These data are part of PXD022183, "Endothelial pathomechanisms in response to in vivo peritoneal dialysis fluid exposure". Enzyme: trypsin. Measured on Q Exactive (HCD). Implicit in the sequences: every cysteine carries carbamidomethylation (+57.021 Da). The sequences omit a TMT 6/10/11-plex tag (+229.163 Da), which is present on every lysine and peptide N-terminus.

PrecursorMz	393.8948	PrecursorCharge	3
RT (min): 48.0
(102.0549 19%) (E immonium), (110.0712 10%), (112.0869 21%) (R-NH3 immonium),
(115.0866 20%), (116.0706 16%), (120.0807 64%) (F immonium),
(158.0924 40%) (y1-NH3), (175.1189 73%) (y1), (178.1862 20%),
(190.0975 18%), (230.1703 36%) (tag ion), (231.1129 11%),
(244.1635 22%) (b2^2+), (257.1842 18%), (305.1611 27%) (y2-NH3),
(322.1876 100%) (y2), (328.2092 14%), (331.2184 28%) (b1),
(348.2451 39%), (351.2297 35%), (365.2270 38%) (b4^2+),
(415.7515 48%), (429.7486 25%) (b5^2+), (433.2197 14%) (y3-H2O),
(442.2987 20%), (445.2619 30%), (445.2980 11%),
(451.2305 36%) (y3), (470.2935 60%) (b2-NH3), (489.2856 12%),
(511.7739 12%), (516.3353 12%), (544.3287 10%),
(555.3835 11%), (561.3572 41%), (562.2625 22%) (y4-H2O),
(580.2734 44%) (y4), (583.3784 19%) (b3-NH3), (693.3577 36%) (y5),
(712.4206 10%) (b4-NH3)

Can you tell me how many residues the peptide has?
7 residues in total.

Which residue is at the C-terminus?
Arginine, symbol R.

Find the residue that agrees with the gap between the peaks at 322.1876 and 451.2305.
Here the gap is 129.0429, a match for glutamate (E) with its residue mass of 129.0426.

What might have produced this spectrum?
TRLEEFR (confidence 0.99)

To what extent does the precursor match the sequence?
Calculated m/z: 393.8943; error: +1.3 ppm.

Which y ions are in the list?
y1, y2, y3, y4 and y5.

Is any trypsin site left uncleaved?
1: after R2.